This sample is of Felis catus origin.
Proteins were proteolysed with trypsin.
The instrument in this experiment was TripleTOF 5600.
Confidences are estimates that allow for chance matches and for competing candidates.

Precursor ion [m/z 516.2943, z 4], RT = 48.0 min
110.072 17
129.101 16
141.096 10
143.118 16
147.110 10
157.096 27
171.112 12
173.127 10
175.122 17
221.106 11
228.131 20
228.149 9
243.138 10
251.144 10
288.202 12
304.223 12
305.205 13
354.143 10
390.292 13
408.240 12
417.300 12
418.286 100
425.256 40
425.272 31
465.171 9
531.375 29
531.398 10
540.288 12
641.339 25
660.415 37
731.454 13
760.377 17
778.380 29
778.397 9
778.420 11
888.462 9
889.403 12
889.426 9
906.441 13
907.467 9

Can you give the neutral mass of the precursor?
In daltons, 2061.148, from (m/z − 1.00728) × 4.

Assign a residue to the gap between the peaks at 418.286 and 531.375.
Observed 113.089, residue mass 113.084, matched to leucine or isoleucine (L/I).

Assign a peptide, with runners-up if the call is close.
[iTRAQ8plex]-LLEAVGVAVQHTDHLR
ID confidence: secure

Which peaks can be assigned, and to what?
418.29 (b(1)), 425.26 (y(3)), 660.42 (b(3)), 531.38 (b(2)), 641.34 (y(5)), 228.13 (int. AVG), 175.12 (y(1)), 110.07 (immonium H), 760.38 (y(6)-H2O), 906.44 (y(7)), 731.45 (b(4)), 288.20 (y(2)), 540.29 (y(4)), 408.24 (y(3)-NH3), 778.40 (y(6)), 889.43 (y(7)-NH3)